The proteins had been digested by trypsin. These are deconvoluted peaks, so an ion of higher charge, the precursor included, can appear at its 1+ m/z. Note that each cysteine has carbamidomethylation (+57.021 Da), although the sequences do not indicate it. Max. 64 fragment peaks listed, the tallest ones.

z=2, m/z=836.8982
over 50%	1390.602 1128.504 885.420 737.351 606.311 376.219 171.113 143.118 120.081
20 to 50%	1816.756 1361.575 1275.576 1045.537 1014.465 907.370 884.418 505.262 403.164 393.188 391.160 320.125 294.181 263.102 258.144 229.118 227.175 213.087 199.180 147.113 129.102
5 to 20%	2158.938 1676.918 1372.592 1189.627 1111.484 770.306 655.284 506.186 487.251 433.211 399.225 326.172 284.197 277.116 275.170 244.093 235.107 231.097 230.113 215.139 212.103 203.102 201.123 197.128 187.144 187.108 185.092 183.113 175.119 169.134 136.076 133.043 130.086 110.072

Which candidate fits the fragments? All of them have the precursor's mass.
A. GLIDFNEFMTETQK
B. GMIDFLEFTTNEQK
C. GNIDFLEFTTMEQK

GLIDFNEFMTETQK (A). Matched b and y ion counts: 10 for A, 2 for B and 4 for C.

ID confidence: secure
Annotated peaks: 147.113 [y1] | 275.170 [y2] | 376.219 [y3] | 505.262 [y4] | 606.311 [y5] | 737.351 [y6] | 884.418 [y7] | 171.113 [b2] | 284.197 [b3] | 399.225 [b4] | 129.102 [y1-H2O] | 130.086 [y1-NH3] | 258.144 [y2-NH3] | 487.251 [y4-H2O] | 143.118 [a2] | 391.160 [internal FNE] | 506.186 [internal DFNE] | 120.081 [F immonium]